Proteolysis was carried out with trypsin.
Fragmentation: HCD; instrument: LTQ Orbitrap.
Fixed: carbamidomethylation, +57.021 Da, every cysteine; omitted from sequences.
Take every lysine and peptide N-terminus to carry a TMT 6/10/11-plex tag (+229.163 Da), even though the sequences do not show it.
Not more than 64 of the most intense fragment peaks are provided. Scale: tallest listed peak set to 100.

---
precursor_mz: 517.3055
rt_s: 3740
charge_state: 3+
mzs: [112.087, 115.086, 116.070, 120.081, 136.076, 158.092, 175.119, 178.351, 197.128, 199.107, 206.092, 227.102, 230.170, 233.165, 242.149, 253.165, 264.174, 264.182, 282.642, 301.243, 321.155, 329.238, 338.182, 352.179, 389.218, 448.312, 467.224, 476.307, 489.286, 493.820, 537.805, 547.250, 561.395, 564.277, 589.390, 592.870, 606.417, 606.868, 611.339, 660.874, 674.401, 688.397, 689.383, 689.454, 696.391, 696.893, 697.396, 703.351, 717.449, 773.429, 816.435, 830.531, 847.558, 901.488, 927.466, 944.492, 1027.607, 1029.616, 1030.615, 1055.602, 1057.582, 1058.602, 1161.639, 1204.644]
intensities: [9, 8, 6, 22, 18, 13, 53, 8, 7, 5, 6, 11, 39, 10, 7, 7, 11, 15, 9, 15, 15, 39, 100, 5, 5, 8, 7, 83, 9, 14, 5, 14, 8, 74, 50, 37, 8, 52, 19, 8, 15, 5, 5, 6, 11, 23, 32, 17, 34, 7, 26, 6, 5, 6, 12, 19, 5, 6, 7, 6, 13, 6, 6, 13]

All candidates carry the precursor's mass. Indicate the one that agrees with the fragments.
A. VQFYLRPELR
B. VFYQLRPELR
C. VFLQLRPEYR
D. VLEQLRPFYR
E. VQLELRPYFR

VFLQLRPEYR, candidate C. How many b and y ions does each candidate match? 4 for A, 6 for B, 15 for C, 6 for D and 4 for E.

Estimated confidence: 99%
Fragment matches: 112.087 (immonium R-NH3); 120.081 (immonium F); 136.076 (immonium Y); 158.092 (y1-NH3); 175.119 (y1); 199.107 (int(PE-CO)); 227.102 (int(PE)); 230.170 (intact tag); 242.149 (int(LQ)); 282.642 (y4^2); 301.243 (a1); 321.155 (y2-NH3); 329.238 (b1); 338.182 (y2); 352.179 (y5-NH3^2); 389.218 (int(FLQ)); 448.312 (a2); 467.224 (y3); 476.307 (b2); 493.820 (b6^2); 537.805 (y8^2); 547.250 (y4-NH3); 561.395 (a3); 564.277 (y4); 589.390 (b3); 606.868 (b8^2); 611.339 (y9^2); 688.397 (b9^2); 689.454 (a4); 703.351 (y5-NH3); 717.449 (b4); 816.435 (y6-NH3); 830.531 (b5); 944.492 (y7-NH3); 1057.582 (y8-NH3); 1204.644 (y9-NH3)